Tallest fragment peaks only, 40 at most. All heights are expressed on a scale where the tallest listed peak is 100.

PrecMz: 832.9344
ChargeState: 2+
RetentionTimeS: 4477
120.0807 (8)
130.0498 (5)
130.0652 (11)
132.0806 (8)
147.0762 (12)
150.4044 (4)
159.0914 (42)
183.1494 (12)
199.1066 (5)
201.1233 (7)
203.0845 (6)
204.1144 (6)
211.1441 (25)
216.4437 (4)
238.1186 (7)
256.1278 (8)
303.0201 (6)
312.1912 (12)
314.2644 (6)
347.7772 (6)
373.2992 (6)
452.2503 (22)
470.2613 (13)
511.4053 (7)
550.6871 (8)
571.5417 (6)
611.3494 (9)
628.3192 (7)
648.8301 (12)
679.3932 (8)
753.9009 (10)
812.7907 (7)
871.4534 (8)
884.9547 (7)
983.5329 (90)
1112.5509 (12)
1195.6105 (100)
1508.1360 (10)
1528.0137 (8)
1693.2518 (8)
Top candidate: GTPLTPDPAGFPEPLR
Reliability: 90%
Chemical formula: C76H117N19O23; Precursor error: -1.6 ppm; Share of listed intensity explained: 60%; Source protein: AMMECR1 domain-containing protein (THSYN_00205, A0A2K8U1Y0); Precursor neutral mass: 1663.854 Da
Fragment matches:
y11	1195.6105
y9	983.5329
internal PL	211.1441
b5-H2O	452.2503
b5	470.2613
y12 2+	648.8301
internal PL-CO	183.1494
internal TPL	312.1912
y14 2+	753.9009
y5	611.3494
immonium F	120.0807
b3	256.1278
b3-H2O	238.1186
internal TP	199.1066

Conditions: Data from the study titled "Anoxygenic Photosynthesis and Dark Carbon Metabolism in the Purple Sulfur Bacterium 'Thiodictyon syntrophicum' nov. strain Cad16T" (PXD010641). The sample originates from Candidatus Thiodictyon syntrophicum str. Cad16. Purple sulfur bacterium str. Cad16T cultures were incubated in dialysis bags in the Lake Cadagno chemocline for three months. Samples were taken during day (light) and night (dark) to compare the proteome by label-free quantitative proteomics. Experimental condition: strain: Cad16T; genome: GCA_002813775.1; material: cells from in situ dialysis bag culture; medium: autotrophic Pfennig's medium II; setting: Lake Cadagno chemocline, in situ. Protein cleavage by trypsin. Mass spectrometer: Q Exactive. Fragmentation method: HCD.